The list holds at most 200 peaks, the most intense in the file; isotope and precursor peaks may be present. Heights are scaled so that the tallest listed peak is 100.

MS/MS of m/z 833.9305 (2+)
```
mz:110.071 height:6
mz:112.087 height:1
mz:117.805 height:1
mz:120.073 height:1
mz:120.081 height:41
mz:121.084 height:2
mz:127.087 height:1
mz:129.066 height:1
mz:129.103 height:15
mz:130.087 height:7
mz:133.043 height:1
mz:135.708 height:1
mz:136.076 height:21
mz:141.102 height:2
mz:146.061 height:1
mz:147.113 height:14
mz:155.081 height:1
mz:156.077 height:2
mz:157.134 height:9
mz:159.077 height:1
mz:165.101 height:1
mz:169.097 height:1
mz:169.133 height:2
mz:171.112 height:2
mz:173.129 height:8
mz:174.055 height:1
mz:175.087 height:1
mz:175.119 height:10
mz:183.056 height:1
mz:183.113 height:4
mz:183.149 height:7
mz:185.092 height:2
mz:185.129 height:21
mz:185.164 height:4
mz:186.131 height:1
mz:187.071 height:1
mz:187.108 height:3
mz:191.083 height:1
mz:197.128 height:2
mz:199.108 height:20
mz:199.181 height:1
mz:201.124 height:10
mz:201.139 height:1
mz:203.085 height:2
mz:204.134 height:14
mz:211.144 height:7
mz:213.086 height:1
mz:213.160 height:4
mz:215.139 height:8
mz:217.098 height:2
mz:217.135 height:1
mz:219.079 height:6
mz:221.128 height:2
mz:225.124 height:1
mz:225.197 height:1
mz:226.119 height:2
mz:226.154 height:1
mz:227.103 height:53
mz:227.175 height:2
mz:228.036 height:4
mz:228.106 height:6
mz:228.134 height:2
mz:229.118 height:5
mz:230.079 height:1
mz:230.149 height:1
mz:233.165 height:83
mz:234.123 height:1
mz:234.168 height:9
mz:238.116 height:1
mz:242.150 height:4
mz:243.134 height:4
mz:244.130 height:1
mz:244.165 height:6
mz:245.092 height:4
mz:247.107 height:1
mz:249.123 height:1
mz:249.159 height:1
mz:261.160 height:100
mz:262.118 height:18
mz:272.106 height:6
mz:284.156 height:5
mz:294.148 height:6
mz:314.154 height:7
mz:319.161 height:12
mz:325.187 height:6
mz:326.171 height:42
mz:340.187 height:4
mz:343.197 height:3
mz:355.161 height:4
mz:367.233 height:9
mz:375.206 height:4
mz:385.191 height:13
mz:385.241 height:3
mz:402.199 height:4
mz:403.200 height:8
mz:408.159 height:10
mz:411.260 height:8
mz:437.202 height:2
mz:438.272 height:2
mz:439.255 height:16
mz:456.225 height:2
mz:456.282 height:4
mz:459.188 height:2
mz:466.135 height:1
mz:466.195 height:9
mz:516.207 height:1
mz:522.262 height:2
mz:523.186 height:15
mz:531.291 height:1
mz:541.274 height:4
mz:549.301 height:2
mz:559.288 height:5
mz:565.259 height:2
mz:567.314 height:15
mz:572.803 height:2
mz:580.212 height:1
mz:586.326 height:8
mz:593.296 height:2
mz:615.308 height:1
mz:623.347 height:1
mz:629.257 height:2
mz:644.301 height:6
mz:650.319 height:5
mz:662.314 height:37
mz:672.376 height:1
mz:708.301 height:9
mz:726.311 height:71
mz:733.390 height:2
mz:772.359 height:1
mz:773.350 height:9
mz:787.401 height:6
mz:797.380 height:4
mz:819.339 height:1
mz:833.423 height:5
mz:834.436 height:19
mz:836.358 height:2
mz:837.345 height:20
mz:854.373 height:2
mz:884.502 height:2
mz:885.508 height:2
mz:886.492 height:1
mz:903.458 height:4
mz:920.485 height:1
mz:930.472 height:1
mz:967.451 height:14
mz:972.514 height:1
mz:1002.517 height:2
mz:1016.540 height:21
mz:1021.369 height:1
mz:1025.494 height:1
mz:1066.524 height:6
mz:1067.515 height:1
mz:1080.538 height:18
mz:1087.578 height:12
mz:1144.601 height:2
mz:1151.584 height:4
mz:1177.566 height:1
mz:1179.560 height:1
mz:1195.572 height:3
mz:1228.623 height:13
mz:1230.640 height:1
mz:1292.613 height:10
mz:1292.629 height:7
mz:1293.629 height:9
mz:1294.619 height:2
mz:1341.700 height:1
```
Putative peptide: IAMSIAPSVFGAIDM[Oxidation]K 90%
Modified residues: oxidation on M15
Formula: C74H123N17O22S2
Calculated monoisotopic mass: 1665.8470 Da
Precursor mass error: -0.3 ppm
Explained intensity: 18%
Bond coverage: 10 of 15
Observed mass: 1665.846 Da
Peak identities: y1 (147.113); y2 (294.148); y4 (522.262); y5 (593.296); y6 (650.319); y7 (797.380); y10 (1080.538); y11 (1151.584); b2 (185.129); b4 (403.200); y1-18 (129.103); y1-17 (130.087); y2-64 (230.149); y7-64 (733.390); y10-64 (1016.540); y11-64 (1087.578); b4-18 (385.191); a2 (157.134); a4 (375.206); immonium F (120.081); immonium F M+1 (121.084); b2 M+1 (186.131)

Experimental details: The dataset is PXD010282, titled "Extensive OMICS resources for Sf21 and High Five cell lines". Species listed for the study: Spodoptera frugiperda and Trichoplusia ni. Sample details: strain: Sf21; material: cells; extract: tryptic peptides, high pH reversed-phase prefractionated; method: MaxQuant Andromeda peak list, HCD FTMS. Proteins were digested with trypsin. Fragment m/z values are singly charged equivalents where a charge could be assigned, and as recorded otherwise.